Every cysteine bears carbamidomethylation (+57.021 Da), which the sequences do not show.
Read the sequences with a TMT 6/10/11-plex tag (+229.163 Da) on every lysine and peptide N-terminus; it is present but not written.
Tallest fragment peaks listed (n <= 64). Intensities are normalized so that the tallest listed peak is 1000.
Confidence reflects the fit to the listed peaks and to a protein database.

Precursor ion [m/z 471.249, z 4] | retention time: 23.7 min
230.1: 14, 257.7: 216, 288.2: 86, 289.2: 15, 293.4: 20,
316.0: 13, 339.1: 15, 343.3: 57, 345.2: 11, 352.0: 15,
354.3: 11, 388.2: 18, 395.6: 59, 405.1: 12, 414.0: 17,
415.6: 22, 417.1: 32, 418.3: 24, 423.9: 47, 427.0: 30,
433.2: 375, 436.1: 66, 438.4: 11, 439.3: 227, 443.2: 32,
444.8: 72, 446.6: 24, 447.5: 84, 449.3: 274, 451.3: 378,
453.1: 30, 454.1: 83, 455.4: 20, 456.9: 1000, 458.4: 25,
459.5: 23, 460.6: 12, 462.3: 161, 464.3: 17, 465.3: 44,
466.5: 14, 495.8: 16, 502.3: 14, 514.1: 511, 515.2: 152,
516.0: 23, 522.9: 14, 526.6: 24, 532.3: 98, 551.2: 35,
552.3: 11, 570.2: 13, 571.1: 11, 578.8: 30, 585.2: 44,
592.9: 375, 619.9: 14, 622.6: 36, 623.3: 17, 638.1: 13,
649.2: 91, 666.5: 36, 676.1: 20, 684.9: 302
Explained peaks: y4^2 (257.7), y2 (288.2), y3 (417.1), b10^3 (433.2), b11^3 (456.9), y4 (514.1), b13^3 (532.3), b3 (551.2), b3 13C (552.3), y5 (585.2), b9^2 (592.9), b10^2 (649.2), y12^2 (666.5), b11^2 (684.9)
Best candidate: ASYSSQHGHLAPELR
Conf.: very strong
Elemental formula: C79[13C]4H129N24[15N]O25
Share of listed intensity explained: 57%
Species: Mus musculus
Observed mass: 1880.967 Da
Residues the ladder does not order: A1-Y3, S4-H9, L14-R15

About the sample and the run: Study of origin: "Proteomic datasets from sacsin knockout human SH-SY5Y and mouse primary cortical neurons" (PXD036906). Sample from Mus musculus. The peptides come from proteins digested with trypsin. Fragmentation was carried out by CID. Fragments were measured at unit resolution, so match them within 0.5 m/z.